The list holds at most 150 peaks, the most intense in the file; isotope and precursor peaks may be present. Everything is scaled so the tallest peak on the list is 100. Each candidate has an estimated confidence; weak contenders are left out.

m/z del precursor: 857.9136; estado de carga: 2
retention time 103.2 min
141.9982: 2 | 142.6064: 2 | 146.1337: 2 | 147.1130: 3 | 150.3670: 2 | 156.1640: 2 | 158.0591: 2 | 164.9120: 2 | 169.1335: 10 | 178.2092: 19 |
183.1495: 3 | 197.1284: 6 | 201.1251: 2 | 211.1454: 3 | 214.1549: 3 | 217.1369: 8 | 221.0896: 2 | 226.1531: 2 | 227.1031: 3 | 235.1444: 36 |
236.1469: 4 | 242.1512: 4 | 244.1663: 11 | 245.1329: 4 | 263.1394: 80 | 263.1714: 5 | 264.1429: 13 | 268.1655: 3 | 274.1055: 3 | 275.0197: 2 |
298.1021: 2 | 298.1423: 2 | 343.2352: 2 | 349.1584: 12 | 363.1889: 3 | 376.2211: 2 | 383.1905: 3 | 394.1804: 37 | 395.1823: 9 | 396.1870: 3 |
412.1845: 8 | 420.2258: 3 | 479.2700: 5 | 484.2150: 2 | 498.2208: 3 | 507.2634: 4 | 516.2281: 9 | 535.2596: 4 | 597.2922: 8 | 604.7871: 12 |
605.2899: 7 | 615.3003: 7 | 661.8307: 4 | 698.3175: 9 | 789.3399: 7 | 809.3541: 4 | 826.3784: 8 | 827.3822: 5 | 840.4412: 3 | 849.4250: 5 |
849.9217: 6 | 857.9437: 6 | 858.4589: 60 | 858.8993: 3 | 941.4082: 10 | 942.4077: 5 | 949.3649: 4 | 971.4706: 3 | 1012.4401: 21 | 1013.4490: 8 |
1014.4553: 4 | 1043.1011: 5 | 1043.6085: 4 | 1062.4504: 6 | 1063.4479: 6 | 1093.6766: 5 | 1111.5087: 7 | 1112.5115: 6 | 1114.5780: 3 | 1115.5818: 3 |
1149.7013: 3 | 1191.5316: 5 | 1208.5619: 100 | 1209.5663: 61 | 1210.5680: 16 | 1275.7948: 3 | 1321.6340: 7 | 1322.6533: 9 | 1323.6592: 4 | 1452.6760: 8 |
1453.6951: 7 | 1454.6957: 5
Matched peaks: 147.1130 y1 | 420.2258 y3 | 535.2596 y4 | 698.3175 y5 | 826.3784 y6 | 941.4082 y7 | 1012.4401 y8 | 1111.5087 y9 | 1208.5619 y10 | 604.7871 y10(2+) | 1321.6340 y11 | 1452.6760 y12 | 263.1394 b2 | 394.1804 b3 | 507.2634 b4 | 809.3541 y6-17 | 1191.5316 y10-17 | 235.1444 a2 | 479.2700 a4 | 169.1335 internal PV-28 | 183.1495 internal LP-28 | 197.1284 internal PV | 211.1454 internal LP | 217.1369 internal ML-28 | 245.1329 internal ML | 268.1655 internal PVA | 383.1905 internal PVAD | 236.1469 a2 iso1 | 264.1429 b2 iso1 | 395.1823 b3 iso1 | 396.1870 b3 iso2 | 605.2899 y10(2+) iso1 | 827.3822 y6 iso1 | 942.4077 y7 iso1 | 1013.4490 y8 iso1 | 1014.4553 y8 iso2 | 1112.5115 y9 iso1 | 1209.5663 y10 iso1 | 1210.5680 y10 iso2
Peptide call: YVMLPVADQYN(+0.98)C(+57.02)IK
How sure: 99%
Other candidates: none
Mods: deamidation on N11 and carbamidomethylation on C12
Formula: C77H119N17O23S2
Calculated monoisotopic mass: 1713.8106 Da
Error: +1.2 ppm
Intensity explained: 65%
Bond coverage: 11 of 13
Observed mass: 1713.813 Da
Residues whose order the peaks leave open: Y1-V2, C12-I13

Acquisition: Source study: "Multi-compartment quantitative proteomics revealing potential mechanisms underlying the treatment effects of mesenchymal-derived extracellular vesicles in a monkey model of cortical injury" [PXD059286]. Organism: Macaca mulatta. The sample: material: depleted plasma; health: cortical injury of primary motor cortex; time: 14 days after injury (before second infusion). The digesting enzyme was trypsin. Spectra were recorded on Orbitrap Fusion Lumos using HCD fragmentation.